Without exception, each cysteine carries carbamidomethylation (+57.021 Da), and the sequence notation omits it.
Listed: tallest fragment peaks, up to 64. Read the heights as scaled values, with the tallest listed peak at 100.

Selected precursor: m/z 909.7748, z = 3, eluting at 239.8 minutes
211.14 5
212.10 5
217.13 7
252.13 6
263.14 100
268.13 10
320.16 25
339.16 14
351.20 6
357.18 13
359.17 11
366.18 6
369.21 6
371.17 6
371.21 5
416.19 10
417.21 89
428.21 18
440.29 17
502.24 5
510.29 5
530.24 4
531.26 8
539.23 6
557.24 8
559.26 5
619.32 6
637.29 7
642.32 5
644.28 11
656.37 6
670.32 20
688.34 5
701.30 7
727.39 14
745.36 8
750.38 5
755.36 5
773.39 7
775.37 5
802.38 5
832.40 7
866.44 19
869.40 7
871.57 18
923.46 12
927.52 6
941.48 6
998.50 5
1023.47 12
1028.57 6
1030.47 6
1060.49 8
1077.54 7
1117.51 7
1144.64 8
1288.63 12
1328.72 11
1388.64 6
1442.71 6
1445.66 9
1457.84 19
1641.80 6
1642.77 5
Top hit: IEGPLCPVGPGPGGPGPAGPMGPFNPGPF
Confidence: very strong, 99%
Other possibilities: none
Modified residues: only the fixed ones; Precursor mass error: +1.5 ppm; Intensity explained: 55%; Source protein: Far upstream element-binding protein 2 (KHSRP, Q92945); Taxon: Homo sapiens; Order taken from the database: I1-L5, P7-V8, P10-G11, P12-G14, P15-G16, P17-A18, P20-M21, P23-F24, P28-F29
Fragment assignments:
y2	263.14
y4	417.21
y3	320.16
b6	670.32
b8	866.44
b14	1288.63
b9	923.46
int(PFN)	359.17
int(PMGPFN)	644.28
int(GPFN)	416.19
y10	1060.49
y5	531.26
b11	1077.54
y11	1117.51
y8	832.40
int(PVGP)	351.20
int(PGP)	252.13
int(NPGP)	366.18
b16	1442.71
int(NP)	212.10
a6	642.32
int(PL)	211.14
y7	775.37
b5	510.29
int(PMGPF)	530.24

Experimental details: The sample was taken from Homo sapiens. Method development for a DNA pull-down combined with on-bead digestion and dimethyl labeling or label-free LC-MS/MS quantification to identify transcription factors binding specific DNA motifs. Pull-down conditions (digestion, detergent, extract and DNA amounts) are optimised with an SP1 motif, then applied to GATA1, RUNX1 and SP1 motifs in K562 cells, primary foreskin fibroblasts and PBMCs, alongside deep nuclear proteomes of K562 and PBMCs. Sample conditions: strain: K562; treatment: none (nuclear proteome); extract: nuclear extract, FASP digest; method: label-free, SAX fractionation; fraction: SAX pH 8. Ion dissociation was performed by HCD.